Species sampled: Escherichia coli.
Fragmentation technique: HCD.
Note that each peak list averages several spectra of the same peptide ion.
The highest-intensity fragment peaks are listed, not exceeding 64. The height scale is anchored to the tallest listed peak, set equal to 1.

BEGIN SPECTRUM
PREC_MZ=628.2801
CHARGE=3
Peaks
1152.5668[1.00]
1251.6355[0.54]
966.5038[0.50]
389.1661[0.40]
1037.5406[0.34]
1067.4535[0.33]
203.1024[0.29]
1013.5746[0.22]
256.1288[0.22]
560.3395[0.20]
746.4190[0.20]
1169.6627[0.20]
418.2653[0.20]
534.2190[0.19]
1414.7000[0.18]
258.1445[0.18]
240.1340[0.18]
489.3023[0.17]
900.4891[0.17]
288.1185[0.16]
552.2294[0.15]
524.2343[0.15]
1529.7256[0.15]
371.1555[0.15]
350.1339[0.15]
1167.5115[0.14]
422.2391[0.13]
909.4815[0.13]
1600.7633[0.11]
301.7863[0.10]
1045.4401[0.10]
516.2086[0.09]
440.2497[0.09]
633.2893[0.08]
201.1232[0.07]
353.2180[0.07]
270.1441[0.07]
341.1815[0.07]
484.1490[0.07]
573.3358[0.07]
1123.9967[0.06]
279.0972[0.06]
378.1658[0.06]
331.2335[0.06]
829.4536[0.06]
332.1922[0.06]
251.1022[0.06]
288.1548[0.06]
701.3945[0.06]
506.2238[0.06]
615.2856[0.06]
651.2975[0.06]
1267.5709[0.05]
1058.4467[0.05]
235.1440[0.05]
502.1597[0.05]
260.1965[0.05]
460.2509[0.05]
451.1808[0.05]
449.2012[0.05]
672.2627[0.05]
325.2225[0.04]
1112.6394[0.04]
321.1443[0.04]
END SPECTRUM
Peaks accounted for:
* 260.1965 = y2 +IK
* 331.2335 = y3 +A
* 418.2653 = y4 +S
* 489.3023 = y5 +A
* 560.3395 = y6 +A
* 746.4190 = y7 +W
* 909.4815 = y8 +Y
* 966.5038 = y9 +G
* 1037.5406 = y10 +A
* 1152.5668 = y11 +D
* 1251.6355 = y12 +V
* 1414.7000 = y13 +Y
* 1529.7256 = y14 +D
* 1600.7633 = y15 +A
* 201.1232 = y4-NH3++
* 256.1288 = b3-H3PO4
* 371.1555 = b4-H3PO4
* 534.2190 = b5-H3PO4
* 633.2893 = b6-H3PO4
* 251.1022 = internal DY-CO
* 279.0972 = internal DY
* 350.1339 = internal ADY
* 378.1658 = internal DYV
* 449.2012 = internal ADYV
Putative peptide: TT[Phospho]ADYVDAGYWAASAIK [45%]; else T[Phospho]TADYVDAGYWAASAIK [40%]; else TTADY[Phospho]VDAGYWAASAIK [5%]
Protein match: Phosphoserine aminotransferase (serC, P23721) | Species: Escherichia coli